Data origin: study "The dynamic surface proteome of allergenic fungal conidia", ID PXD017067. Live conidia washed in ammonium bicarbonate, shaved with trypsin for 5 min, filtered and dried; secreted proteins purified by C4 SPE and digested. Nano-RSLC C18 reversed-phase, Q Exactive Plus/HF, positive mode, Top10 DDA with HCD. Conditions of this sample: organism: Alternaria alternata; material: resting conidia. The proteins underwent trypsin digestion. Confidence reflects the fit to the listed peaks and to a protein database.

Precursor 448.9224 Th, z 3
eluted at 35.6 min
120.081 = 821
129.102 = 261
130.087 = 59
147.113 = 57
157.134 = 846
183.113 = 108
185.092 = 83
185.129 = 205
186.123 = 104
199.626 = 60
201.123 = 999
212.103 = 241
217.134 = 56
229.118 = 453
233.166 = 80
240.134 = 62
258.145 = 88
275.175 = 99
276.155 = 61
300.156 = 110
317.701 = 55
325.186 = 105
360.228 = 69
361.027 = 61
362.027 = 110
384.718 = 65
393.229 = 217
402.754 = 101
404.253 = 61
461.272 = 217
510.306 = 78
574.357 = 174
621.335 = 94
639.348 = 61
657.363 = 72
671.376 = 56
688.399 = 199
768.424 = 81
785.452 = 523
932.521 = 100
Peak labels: {"y1": 147.113, "y2": 276.155, "y3": 404.253, "y4": 461.272, "y5": 574.357, "y6": 688.399, "y7": 785.452, "y7++": 393.229, "y8": 932.521, "b2": 185.129, "b3": 300.156, "b6": 657.363, "y1-H2O": 129.102, "y1-NH3": 130.087, "y2-H2O": 258.145, "y6-NH3": 671.376, "y7-NH3": 768.424, "y7-NH3++": 384.718, "b6-H2O": 639.348, "a2": 157.134, "GK internal": 186.123, "LD-CO internal": 201.123, "PN internal": 212.103, "LD internal": 229.118, "PNL internal": 325.186, "PNLGK internal": 510.306, "imm F": 120.081}
Rank 1: ALDIFPNLGKEK 99%
Modifications: none
Calculated monoisotopic mass: 1343.7449 Da
Precursor mass error: +0.3 ppm
Explained intensity: 86%
Backbone bonds with an ion: 10 of 11
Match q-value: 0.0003
Neutral mass: 1343.745 Da